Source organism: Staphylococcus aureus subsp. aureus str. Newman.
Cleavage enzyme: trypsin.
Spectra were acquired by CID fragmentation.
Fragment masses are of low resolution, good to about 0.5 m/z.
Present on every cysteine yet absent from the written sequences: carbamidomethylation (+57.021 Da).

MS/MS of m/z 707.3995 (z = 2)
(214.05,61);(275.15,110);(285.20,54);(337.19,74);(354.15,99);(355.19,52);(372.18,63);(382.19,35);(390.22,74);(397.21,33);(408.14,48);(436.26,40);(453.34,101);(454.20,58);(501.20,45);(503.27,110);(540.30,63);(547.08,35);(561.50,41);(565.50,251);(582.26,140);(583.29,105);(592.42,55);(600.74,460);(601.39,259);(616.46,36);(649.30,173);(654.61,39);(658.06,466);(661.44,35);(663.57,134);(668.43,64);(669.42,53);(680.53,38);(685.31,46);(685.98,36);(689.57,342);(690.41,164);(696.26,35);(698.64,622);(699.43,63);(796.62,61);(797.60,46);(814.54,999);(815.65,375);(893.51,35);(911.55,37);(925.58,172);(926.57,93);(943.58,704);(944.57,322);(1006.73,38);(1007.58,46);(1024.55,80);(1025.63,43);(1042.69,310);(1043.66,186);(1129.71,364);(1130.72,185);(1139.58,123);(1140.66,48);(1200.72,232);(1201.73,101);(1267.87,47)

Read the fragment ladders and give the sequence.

In neutral form, the 2+ precursor at m/z 707.3995 has a mass of 1412.784 Da.

y-ion series, C-terminus onward, starting at 19.018 (water plus a proton):
y2 275.15: +256.13 = maybe K/Q + K/Q
y3 390.22: +115.07 = D
y4 503.27: +113.05 = L/I
y5 616.46: +113.19 = L/I
y7 814.54: +198.08 = maybe P + T, or V + V; order not shown
y8 943.58: +129.04 = E
y9 1042.69: +99.11 = V
y10 1129.71: +87.02 = S
y11 1200.72: +71.01 = A
Last y -> MH+ (whole peptide): 213.07 = maybe G + R, or N + V; order not shown

b ladder from the N-terminus, baseline proton = 1.007:
b2 214.05: +213.04 = maybe G + R, or N + V; order not shown
b3 285.20: +71.15 = A
b4 372.18: +86.98 = S
b? 911.55: +539.37 = a gap (residues unknown)
b? 1024.55: +113.00 = L/I
b? 1139.58: +115.03 = D
b? 1267.87: +128.29 = K/Q
Delta (MH+ - H2O - last b): 127.91 = K/Q

Together the steps give <gap 213.04>ASVE<gap 198.08>LLD(K/Q)(K/Q), with each open stretch written as its mass. Each L may be isoleucine.

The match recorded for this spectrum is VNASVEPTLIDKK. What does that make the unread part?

The gap of 213.04 is VN, calculated 213.111.
The gap of 198.08 is PT, calculated 198.100.
Calculated mass 1412.787 Da; observed 1412.784 Da.

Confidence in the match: 99%
Fragment assignments: 275.15 [y2]; 390.22 [y3]; 503.27 [y4]; 616.46 [y5]; 814.54 [y7]; 943.58 [y8]; 1042.69 [y9]; 1129.71 [y10]; 565.50 [y10 2+]; 1200.72 [y11]; 600.74 [y11 2+]; 658.06 [y12 2+]; 214.05 [b2]; 285.20 [b3]; 372.18 [b4]; 911.55 [b9]; 1024.55 [b10]; 1139.58 [b11]; 1267.87 [b12]; 796.62 [y7-H2O]; 925.58 [y8-H2O]; 354.15 [b4-H2O]; 453.34 [b5-H2O]; 582.26 [b6-H2O]; 893.51 [b9-H2O]; 1006.73 [b10-H2O]; 1007.58 [b10-NH3]; 698.64 [precursor-H2O 2+]; 815.65 [y7 isotope]; 944.57 [y8 isotope]; 1043.66 [y9 isotope]; 1130.72 [y10 isotope]; 1140.66 [b11 isotope]; 1201.73 [y11 isotope]